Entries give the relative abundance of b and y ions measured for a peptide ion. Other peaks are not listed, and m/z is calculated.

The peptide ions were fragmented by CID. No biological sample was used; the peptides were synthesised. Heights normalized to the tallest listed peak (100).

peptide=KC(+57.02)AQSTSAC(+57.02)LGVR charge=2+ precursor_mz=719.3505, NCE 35
274.19 1 y2
289.13 8 b2
331.21 12 y3
338.18 1 y6^2
360.17 14 b3
382.17 1 b7^2
432.22 2 y8^2
444.29 9 y4
488.23 3 b4
497.71 1 b9^2
539.77 2 y10^2
554.25 1 b10^2
575.26 4 b5
575.29 4 y11^2
582.76 2 b11^2
604.32 20 y5
632.29 1 b12^2
655.30 22 y12^2
675.36 26 y6
676.31 12 b6
762.39 51 y7
763.34 15 b7
834.38 4 b8
863.44 52 y8
950.47 100 y9
994.41 5 b9
1078.53 49 y10
1107.49 7 b10
1149.57 91 y11
1164.51 3 b11
1263.58 10 b12
1309.60 67 y12

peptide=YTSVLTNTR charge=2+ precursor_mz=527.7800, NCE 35
175.12 1 y1
265.12 29 b2
276.17 4 y2
302.67 2 y5^2
352.15 2 b3
352.21 2 y6^2
390.21 15 y3
395.72 4 y7^2
446.25 2 y8^2
451.22 9 b4
491.26 52 y4
564.30 11 b5
604.34 76 y5
665.35 4 b6
703.41 16 y6
779.39 2 b7
790.44 100 y7
880.44 1 b8
891.49 7 y8

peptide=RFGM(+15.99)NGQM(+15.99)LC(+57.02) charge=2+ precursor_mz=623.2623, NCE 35
179.05 24 y1
292.13 39 y2
304.18 6 b2
361.20 11 b3
404.18 4 b7^2
439.17 34 y3
477.70 41 b8^2
508.23 26 b4
534.24 100 b9^2
567.23 6 y4
679.30 8 b6
738.29 16 y6
807.36 36 b7
885.33 7 y7
942.35 8 y8
954.39 61 b8
1067.48 91 b9

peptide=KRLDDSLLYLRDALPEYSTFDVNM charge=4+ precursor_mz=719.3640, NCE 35
239.13 1 b6^3
257.16 1 b4^2
264.10 9 y2
276.82 1 b7^3
285.20 1 b2
314.52 1 b8^3
358.19 1 b6^2
363.17 1 y3
368.87 1 b9^3
398.29 1 b3
406.57 1 b10^3
414.73 1 b7^2
471.27 2 b8^2
478.20 3 y4
496.94 1 b12^3
513.31 1 b4
520.62 5 b13^3
552.81 2 b9^2
558.32 19 b14^3
609.35 1 b10^2
625.27 5 y5
628.34 1 b5
633.68 8 b16^3
687.40 5 b11^2
688.04 13 b17^3
726.31 2 y6
744.91 8 b12^2
780.43 15 b13^2
799.75 7 b20^3
813.34 4 y7
828.46 2 b7
829.38 1 y14^2
836.97 72 b14^2
838.10 39 b21^3
871.12 100 b22^3
885.50 24 b15^2
909.13 95 b23^3
916.12 2 y23^3
941.54 2 b8
950.02 15 b16^2
976.41 2 y8
1031.55 6 b17^2
1075.07 1 b18^2
1080.54 1 y18^2
1104.60 1 b9
1105.45 1 y9
1125.59 1 b19^2
1181.57 1 y20^2
1199.13 1 b20^2
1202.50 2 y10
1217.69 1 b10
1239.08 1 y21^2
1256.64 3 b21^2
1315.59 1 y11
1386.62 1 y12
1488.82 1 b12

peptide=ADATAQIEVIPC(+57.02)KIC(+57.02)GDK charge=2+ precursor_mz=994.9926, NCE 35
319.16 1 y3
359.16 1 b4
430.19 2 b5
479.19 5 y4
558.25 2 b6
592.28 3 y5
595.31 1 y10^2
659.83 1 y11^2
671.34 5 b7
699.36 1 b13^2
716.37 2 y12^2
720.37 2 y6
780.40 3 y13^2
800.38 4 b8
815.92 5 y14^2
835.92 1 b15^2
864.43 2 b16^2
866.44 5 y15^2
880.40 3 y7
899.45 14 b9
901.96 30 y16^2
921.94 1 b17^2
959.47 7 y17^2
977.45 100 y8
1012.53 7 b10
1090.54 27 y9
1109.58 1 b11
1189.61 15 y10
1269.61 1 b12
1318.65 26 y11
1397.71 1 b13
1431.73 11 y12
1510.79 5 b14
1559.79 3 y13
1630.83 1 y14
1670.82 2 b15
1727.85 1 b16
1731.88 1 y15
1842.87 1 b17